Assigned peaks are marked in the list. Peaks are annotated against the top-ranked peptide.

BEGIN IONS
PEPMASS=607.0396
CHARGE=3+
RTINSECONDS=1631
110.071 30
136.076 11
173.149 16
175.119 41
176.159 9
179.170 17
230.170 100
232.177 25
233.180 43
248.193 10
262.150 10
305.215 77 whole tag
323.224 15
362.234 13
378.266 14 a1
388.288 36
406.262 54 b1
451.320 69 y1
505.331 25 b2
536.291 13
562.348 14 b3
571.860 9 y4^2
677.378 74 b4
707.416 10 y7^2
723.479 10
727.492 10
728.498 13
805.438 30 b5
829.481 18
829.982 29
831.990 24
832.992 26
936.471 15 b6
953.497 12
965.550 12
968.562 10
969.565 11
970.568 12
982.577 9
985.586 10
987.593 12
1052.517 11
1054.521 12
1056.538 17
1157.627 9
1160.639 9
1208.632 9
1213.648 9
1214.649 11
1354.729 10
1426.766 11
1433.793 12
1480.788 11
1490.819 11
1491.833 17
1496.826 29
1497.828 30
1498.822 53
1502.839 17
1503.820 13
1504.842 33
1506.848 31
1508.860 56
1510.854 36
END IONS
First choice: [TMTpro]-TVGDQMK[TMTpro]K[TMTpro] (high)
Modified residues: a TMTpro tag on the N-terminus, a TMTpro tag on K7 and a TMTpro tag on K8
Chemical formula: C61[13C]21H142N14[15N]6O22S
Calculated mass: 1818.0855 Da
Explained intensity: 27%
Bond coverage: 7 of 7
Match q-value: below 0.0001
Protein: Pre-mRNA-processing factor 6 (PRPF6, O94906)
Species: Homo sapiens

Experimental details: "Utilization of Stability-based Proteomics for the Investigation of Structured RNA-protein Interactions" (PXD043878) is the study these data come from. Sampled organism(s): Homo sapiens. The sample: strain: LNCaP; material: nuclear lysate. Enzyme used for proteolysis: trypsin. Run on Orbitrap Exploris 480, fragmented with HCD.